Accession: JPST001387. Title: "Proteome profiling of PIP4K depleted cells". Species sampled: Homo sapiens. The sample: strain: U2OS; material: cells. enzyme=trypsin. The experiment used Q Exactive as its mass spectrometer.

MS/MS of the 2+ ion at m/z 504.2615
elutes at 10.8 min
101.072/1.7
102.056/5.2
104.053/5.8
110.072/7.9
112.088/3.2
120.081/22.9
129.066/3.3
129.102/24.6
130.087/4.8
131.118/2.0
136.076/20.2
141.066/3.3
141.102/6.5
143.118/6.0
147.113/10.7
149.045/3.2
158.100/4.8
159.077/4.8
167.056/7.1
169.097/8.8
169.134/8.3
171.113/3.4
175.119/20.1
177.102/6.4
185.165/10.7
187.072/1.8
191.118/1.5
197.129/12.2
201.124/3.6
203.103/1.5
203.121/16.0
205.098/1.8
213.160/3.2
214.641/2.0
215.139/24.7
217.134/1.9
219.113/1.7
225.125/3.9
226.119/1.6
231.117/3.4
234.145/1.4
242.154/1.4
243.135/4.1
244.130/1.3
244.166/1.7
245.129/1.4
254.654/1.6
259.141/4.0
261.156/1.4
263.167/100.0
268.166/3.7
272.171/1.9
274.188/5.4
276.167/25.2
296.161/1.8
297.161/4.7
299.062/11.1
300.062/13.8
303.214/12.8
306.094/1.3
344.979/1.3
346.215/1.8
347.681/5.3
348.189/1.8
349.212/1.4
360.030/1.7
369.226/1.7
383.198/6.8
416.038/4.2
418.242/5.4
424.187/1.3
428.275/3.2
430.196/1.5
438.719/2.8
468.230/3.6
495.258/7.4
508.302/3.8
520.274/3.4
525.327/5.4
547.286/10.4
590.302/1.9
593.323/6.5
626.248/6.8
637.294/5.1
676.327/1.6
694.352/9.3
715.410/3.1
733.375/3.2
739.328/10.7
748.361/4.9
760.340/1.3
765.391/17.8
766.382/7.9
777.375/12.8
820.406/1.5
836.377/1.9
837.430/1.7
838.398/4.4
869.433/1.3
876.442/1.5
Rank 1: EIAFEDRK (0.99)
PTMs: none
Calculated mass: 1006.5084 Da
Explained intensity: 28%
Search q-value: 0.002
Protein: Filamin-C (FLNC, Q14315)
Taxon: Homo sapiens
Observed mass: 1006.508 Da
Residues whose order the peaks leave open: E1-I2
What each peak is:
mz,ion
147.113,y1
303.214,y2
418.242,y3
547.286,y4
694.352,y5
347.681,y5++
765.391,y6
383.198,y6++
243.135,b2
129.102,y1-H2O
130.087,y1-NH3
748.361,y6-NH3
225.125,b2-H2O
296.161,b3-H2O
102.056,a1
215.139,a2
495.258,p-H2O++
112.088,imm(R-NH3)
120.081,imm(F)